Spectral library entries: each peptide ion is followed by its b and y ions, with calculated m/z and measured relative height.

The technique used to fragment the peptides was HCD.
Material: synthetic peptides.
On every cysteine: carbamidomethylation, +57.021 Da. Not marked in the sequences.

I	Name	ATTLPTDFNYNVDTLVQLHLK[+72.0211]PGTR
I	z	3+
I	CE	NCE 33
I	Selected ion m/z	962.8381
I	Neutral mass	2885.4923
{173.0921, 60} [b2+] {175.1190, 108} [y1+] {274.1397, 227} [b3+] {276.1666, 15} [y2+] {333.1881, 25} [y3+]
{387.2238, 57} [b4+] {430.2408, 999} [y4+] {440.7536, 54} [y7++] {497.2956, 15} [y8++] {561.3250, 33} [y9++]
{610.8591, 43} [y10++] {630.3569, 443} [y5+] {667.4012, 21} [y11++] {717.9250, 56} [y12++] {743.4410, 328} [y6+]
{775.4385, 78} [y13++] {824.9727, 55} [y14++] {880.4999, 565} [y7+] {881.9941, 114} [y15++] {993.5840, 269} [y8+]
{1020.5472, 118} [y17++] {1094.0814, 89} [y18++] {1121.6426, 444} [y9+] {1151.5950, 66} [y19++] {1202.1188, 67} [y20++]
{1220.7109, 293} [y10+] {1229.1366, 13} [b21++] {1250.6451, 412} [y21++] {1307.1873, 53} [y22++] {1333.7950, 129} [y11+]
{1357.7111, 9} [y23++] {1434.8428, 211} [y12+] {1549.8696, 314} [y13+] {1648.9381, 110} [y14+] {1762.9810, 134} [y15+]
{1926.0443, 49} [y16+]

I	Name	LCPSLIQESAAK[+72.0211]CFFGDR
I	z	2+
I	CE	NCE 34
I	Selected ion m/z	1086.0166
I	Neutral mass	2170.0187
{175.1190, 999} [y1+] {347.1674, 174} [y3+] {494.2358, 153} [y4+] {641.3042, 119} [y5+] {1487.6583, 776} [y12+]
{1600.7424, 186} [y13+]

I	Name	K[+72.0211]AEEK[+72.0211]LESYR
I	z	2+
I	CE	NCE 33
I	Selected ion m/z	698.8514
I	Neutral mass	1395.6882
{175.1190, 253} [y1+] {272.1605, 312} [b2+] {338.1823, 54} [y2+] {401.2031, 322} [b3+] {425.2143, 258} [y3+]
{530.2457, 55} [b4+] {554.2569, 278} [y4+] {667.3409, 376} [y5+] {730.3618, 36} [b5+] {867.4570, 380} [y6+]
{996.4996, 453} [y7+] {1125.5422, 999} [y8+] {1196.5793, 629} [y9+]

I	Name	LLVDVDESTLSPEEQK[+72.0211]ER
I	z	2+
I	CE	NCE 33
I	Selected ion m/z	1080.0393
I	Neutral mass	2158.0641
{175.1190, 201} [y1+] {227.1754, 604} [b2+] {304.1616, 57} [y2+] {326.2438, 69} [b3+] {441.2708, 254} [b4+]
{504.2776, 91} [y3+] {540.3392, 44} [b5+] {632.3362, 155} [y4+] {655.3661, 39} [b6+] {761.3788, 150} [y5+]
{784.4087, 33} [b7+] {890.4214, 45} [y6+] {987.4742, 982} [y7+] {1074.5062, 999} [y8+] {1187.5902, 357} [y9+]
{1288.6379, 297} [y10+] {1375.6699, 374} [y11+] {1504.7125, 213} [y12+] {1619.7395, 328} [y13+] {1718.8079, 71} [y14+]
{1833.8348, 91} [y15+] {1932.9033, 20} [y16+]

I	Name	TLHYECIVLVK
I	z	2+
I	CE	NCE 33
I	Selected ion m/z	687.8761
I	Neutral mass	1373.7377
{147.1128, 527} [y1+] {215.1390, 69} [b2+] {246.1812, 363} [y2+] {286.2125, 25} [y5++] {352.1979, 588} [b3+]
{359.2653, 218} [y3+] {402.6709, 60} [b6++] {458.3337, 90} [y4+] {459.2129, 90} [b7++] {580.8102, 999} [y9++]
{637.3523, 78} [y10++] {644.3038, 121} [b5+] {731.4484, 110} [y6+] {804.3345, 248} [b6+] {860.4910, 245} [y7+]
{917.4186, 465} [b7+] {1016.4870, 477} [b8+] {1023.5543, 610} [y8+] {1129.5710, 162} [b9+] {1160.6133, 195} [y9+]

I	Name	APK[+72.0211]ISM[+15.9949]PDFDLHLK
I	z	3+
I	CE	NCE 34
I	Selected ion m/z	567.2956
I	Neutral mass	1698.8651
{147.1128, 999} [y1+] {169.0972, 395} [b2+] {260.1969, 504} [y2+] {369.2133, 583} [b3+] {397.2558, 300} [y3+]
{482.2973, 430} [b4+] {492.7611, 306} [y8++] {569.3293, 368} [b5+] {625.3668, 335} [y5+] {772.4352, 546} [y6+]
{887.4622, 315} [y7+] {984.5149, 611} [y8+]

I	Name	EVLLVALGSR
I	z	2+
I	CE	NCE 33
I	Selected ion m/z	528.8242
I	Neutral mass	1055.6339
{175.1190, 161} [y1+] {229.1183, 431} [b2+] {262.1510, 21} [y2+] {301.6847, 9} [y6++] {319.1725, 199} [y3+]
{342.2024, 248} [b3+] {432.2565, 215} [y4+] {455.2864, 63} [b4+] {503.2936, 873} [y5+] {554.3548, 10} [b5+]
{602.3621, 999} [y6+] {625.3920, 7} [b6+] {715.4461, 595} [y7+] {828.5302, 594} [y8+] {927.5986, 9} [y9+]

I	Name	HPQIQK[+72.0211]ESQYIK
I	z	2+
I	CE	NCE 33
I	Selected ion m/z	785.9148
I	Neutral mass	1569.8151
{147.1128, 539} [y1+] {235.1190, 999} [b2+] {260.1969, 415} [y2+] {363.1775, 46} [b3+] {402.7218, 114} [b6++]
{423.2602, 259} [y3+] {467.2431, 145} [b7++] {476.2616, 113} [b4+] {510.7591, 79} [b8++] {551.3188, 53} [y4+]
{574.7884, 27} [b9++] {604.3202, 154} [b5+] {638.3508, 241} [y5+] {656.3200, 48} [b10++] {717.3854, 497} [y11++]
{767.3934, 123} [y6+] {804.4363, 133} [b6+] {933.4789, 174} [b7+] {967.5095, 175} [y7+] {1020.5109, 95} [b8+]
{1095.5681, 224} [y8+] {1148.5695, 246} [b9+] {1208.6521, 444} [y9+] {1311.6328, 226} [b10+] {1336.7107, 272} [y10+]
{1424.7168, 94} [b11+] {1433.7634, 274} [y11+]

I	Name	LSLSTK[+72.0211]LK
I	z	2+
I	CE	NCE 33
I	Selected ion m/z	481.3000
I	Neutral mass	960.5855
{147.1128, 580} [y1+] {201.1234, 119} [b2+] {260.1969, 160} [y2+] {314.2074, 150} [b3+] {381.2420, 28} [y6++]
{401.2395, 209} [b4+] {460.3130, 418} [y3+] {502.2871, 395} [b5+] {702.4033, 111} [b6+] {761.4767, 999} [y6+]

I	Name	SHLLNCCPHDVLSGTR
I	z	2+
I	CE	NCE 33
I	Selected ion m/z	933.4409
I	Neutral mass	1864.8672
{175.1190, 118} [y1+] {225.0982, 999} [b2+] {276.1666, 16} [y2+] {333.1881, 68} [y3+] {338.1823, 876} [b3+]
{420.2201, 142} [y4+] {451.2664, 133} [b4+] {533.3042, 128} [y5+] {565.3093, 89} [b5+] {632.3726, 345} [y6+]
{708.3113, 79} [y12++] {725.3399, 65} [b6+] {747.3995, 133} [y7+] {764.8534, 41} [y13++] {821.3954, 134} [y14++]
{884.4584, 52} [y8+] {885.3705, 75} [b7+] {889.9249, 54} [y15++] {981.5112, 539} [y9+] {1141.5419, 227} [y10+]
{1234.5092, 106} [b10+] {1301.5725, 290} [y11+] {1333.5776, 40} [b11+] {1415.6155, 552} [y12+] {1446.6616, 29} [b12+]
{1528.6995, 419} [y13+] {1641.7836, 152} [y14+]

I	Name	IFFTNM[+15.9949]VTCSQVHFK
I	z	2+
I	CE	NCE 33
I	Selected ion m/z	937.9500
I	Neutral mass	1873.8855
{147.1128, 410} [y1+] {261.1598, 999} [b2+] {294.1812, 326} [y2+] {431.2401, 715} [y3+] {658.3671, 223} [y5+]
{745.3992, 223} [y6+]

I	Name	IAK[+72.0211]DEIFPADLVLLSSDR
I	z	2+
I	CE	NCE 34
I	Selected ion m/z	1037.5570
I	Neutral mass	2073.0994
{175.1190, 333} [y1+] {185.1284, 75} [b2+] {377.1779, 28} [y3+] {385.2445, 141} [b3+] {464.2100, 122} [y4+]
{500.2715, 82} [b4+] {577.2940, 73} [y5+] {629.3141, 104} [b5+] {690.3781, 91} [y6+] {723.4036, 26} [y13++]
{789.4465, 50} [y7+] {902.5306, 170} [y8+] {950.5012, 33} [b17++] {1088.5946, 58} [y10+] {1185.6473, 999} [y11+]
{1332.7158, 615} [y12+] {1445.7998, 129} [y13+] {1574.8424, 92} [y14+] {1689.8694, 131} [y15+]